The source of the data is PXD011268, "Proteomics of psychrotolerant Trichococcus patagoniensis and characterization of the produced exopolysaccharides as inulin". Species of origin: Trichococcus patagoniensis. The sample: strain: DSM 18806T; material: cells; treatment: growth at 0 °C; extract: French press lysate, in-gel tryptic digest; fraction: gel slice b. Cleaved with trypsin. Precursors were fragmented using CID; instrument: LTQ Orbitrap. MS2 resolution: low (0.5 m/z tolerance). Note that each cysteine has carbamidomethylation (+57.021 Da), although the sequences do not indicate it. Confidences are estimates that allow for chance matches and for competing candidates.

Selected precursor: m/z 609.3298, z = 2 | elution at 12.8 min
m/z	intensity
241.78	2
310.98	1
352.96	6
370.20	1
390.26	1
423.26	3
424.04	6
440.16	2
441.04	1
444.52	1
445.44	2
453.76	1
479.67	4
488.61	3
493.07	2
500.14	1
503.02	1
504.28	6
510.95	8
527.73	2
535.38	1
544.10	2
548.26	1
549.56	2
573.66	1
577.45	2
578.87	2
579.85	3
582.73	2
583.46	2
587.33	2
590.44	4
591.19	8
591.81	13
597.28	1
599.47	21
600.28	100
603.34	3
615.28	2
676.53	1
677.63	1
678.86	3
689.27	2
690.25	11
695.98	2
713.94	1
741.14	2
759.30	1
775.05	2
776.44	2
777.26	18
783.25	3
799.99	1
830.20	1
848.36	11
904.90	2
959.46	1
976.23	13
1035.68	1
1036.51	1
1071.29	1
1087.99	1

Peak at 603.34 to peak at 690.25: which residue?
Taking the difference yields 86.91, in agreement with serine (S), residue mass 87.03.

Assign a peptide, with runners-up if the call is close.
QIQASSVNGSVK
How sure: very strong, 99%
Runners-up: none

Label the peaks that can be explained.
y5 at 504.28; y6 at 603.34; y7 at 690.25; y8 at 777.26; y9 at 848.36; y10 at 976.23; y10^2 at 488.61; y10-H2O^2 at 479.67; b3-NH3 at 352.96; b4-H2O at 423.26; b4-NH3 at 424.04; b5-NH3 at 510.95; a6 at 587.33; prec-H2O^2 at 600.28

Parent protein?
DUF4097 and DUF4098 domain-containing protein YvlB (C8U37_106140, A0A2T5IMF2), residues 424 to 435.

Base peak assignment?
The peak at m/z 600.28 belongs to prec-H2O^2, i.e. the whole peptide after loss of water.